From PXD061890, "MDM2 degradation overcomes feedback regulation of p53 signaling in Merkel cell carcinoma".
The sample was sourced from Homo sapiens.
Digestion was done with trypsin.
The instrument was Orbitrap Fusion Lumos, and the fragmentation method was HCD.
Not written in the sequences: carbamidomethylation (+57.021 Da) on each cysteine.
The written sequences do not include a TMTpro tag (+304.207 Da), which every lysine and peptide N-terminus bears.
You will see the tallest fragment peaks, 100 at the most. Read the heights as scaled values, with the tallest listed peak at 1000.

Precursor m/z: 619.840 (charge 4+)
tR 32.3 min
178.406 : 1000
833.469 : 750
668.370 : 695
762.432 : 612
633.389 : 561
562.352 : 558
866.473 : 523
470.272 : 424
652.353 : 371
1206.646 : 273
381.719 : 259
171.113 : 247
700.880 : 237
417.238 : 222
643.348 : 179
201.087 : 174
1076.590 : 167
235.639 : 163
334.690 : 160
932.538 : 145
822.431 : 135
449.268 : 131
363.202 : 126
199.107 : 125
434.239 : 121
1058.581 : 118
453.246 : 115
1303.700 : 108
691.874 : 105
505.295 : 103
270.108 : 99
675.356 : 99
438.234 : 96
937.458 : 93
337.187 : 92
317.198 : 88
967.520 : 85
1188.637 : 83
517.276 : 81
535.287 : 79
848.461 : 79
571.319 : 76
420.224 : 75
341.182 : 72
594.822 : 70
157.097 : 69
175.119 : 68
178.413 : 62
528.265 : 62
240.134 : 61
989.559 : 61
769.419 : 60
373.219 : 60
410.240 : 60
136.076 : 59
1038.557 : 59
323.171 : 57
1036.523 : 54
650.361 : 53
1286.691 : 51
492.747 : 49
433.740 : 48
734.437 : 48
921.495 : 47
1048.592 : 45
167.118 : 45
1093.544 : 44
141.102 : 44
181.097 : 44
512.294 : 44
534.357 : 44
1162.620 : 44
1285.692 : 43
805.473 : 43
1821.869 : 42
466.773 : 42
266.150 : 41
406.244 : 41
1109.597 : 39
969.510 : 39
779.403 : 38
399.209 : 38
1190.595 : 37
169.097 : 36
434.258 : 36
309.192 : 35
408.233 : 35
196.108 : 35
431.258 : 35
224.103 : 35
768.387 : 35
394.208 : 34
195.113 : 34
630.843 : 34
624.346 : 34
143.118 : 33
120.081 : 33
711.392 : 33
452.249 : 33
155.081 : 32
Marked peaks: 175.119 (y1) | 373.219 (y3) | 470.272 (y4) | 235.639 (y4^2) | 571.319 (y5) | 668.370 (y6) | 334.690 (y6^2) | 769.419 (y7) | 866.473 (y8) | 433.740 (y8^2) | 967.520 (y9) | 1038.557 (y10) | 1109.597 (y11) | 1206.646 (y12) | 1303.700 (y13) | 652.353 (y13^2) | 700.880 (y14^2) | 449.268 (b2) | 562.352 (b3) | 633.389 (b4) | 762.432 (b5) | 833.469 (b6) | 932.538 (b7) | 989.559 (b8) | 1076.590 (b9) | 453.246 (y4-17) | 650.361 (y6-18) | 848.461 (y8-18) | 1188.637 (y12-18) | 594.822 (y12-18^2) | 1285.692 (y13-18) | 643.348 (y13-18^2) | 691.874 (y14-18^2) | 431.258 (b2-18) | 1058.581 (b9-18) | 534.357 (a3) | 734.437 (a5) | 805.473 (a6) | 1048.592 (a9) | 141.102 (internal PA-28) | 143.118 (internal AV-28) | 157.097 (internal VG) | 167.118 (internal PP-28) | 169.097 (internal PA) | 171.113 (internal AV) | 181.097 (internal TP-18) | 195.113 (internal PP) | 199.107 (internal TP) | 201.087 (internal AE) | 240.134 (internal PAA) | 266.150 (internal PPA) | 337.187 (internal PPAA) | 341.182 (internal VGSP) | 363.202 (internal PPPA) | 434.239 (internal PPPAA) | 438.234 (internal PPAAT) | 535.287 (internal PPPAAT) | 1286.691 (y13-18 isotope)
First choice: GSLAEAVGSPPPAATPTPTPPTR
Estimated probability: 0.99
Modifications: only the fixed ones
Explained intensity: 72%
Backbone bonds with an ion: 20 of 22
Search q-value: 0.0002
Source protein: Epsin-1 (EPN1, Q9Y6I3)
Neutral mass: 2475.331 Da